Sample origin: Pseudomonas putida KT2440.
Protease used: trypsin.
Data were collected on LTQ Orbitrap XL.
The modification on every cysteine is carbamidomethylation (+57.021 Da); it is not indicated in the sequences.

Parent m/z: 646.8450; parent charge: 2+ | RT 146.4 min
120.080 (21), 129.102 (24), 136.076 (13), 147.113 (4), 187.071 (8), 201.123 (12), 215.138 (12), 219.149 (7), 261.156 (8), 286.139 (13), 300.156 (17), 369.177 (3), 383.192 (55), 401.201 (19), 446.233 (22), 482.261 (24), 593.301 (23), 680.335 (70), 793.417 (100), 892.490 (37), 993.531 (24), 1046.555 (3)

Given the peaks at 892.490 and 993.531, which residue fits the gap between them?
The spacing of 101.041 matches threonine (T), whose residue mass is 101.048.

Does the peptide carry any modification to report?
No modification to report.

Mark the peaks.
{"793.417": "y8", "680.335": "y7", "383.192": "b4-H2O", "892.490": "y9", "993.531": "y10", "129.102": "y1-H2O", "482.261": "b5-H2O", "593.301": "y6", "446.233": "y5", "120.080": "immonium F", "401.201": "b4", "300.156": "b3", "201.123": "internal TV", "215.138": "internal LT", "187.071": "b2", "261.156": "y2", "147.113": "y1"}

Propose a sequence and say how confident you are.
#1 ADLTVISFGGANK | very high, 99%

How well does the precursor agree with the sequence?
The calculated m/z equals 646.8459; accordingly, the error equals -1.4 ppm.

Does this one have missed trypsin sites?
The peptide contains none.